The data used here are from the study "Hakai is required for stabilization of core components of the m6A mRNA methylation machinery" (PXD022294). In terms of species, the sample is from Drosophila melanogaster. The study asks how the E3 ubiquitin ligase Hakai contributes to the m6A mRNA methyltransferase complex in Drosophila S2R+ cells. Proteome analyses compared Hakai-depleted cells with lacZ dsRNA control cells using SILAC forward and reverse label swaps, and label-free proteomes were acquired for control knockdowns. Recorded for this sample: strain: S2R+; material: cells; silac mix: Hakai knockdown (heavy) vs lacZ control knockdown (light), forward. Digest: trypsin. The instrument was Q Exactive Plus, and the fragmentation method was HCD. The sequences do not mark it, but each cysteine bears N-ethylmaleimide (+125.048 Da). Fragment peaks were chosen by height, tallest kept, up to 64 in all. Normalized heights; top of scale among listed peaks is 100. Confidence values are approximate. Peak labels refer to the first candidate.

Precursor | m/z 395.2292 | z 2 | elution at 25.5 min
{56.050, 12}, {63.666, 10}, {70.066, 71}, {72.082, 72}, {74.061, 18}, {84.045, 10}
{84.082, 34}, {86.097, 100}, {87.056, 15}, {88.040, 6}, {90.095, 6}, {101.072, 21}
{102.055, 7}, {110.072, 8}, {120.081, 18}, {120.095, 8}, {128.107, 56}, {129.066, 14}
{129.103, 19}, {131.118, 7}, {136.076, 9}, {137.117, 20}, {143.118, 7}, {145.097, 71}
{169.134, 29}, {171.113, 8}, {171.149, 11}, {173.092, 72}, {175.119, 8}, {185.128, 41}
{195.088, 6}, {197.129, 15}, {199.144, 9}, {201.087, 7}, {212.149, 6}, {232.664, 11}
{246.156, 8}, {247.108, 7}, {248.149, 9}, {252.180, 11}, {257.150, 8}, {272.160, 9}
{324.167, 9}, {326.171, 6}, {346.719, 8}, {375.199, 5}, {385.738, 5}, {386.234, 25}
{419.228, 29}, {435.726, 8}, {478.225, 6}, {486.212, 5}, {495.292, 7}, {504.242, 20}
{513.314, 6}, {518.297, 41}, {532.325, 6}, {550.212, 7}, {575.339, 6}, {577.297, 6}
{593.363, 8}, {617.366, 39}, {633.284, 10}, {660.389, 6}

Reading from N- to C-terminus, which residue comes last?
R = arginine.

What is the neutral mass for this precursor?
Result 788.444 Da; calc: (m/z − 1.00728) × 2.

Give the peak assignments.
185.128 (y1) | 419.228 (y3) | 518.297 (y4) | 617.366 (y5) | 173.092 (b2) | 272.160 (b3) | 74.061 (a1) | 145.097 (a2) | 72.082 (immonium V) | 136.076 (immonium Y)

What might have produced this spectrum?
TAVVYAR[Label:13C(6)15N(4)], highly likely

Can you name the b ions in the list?
b2 and b3.

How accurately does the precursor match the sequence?
The calculated m/z is 395.2283, so the error is +2.3 ppm.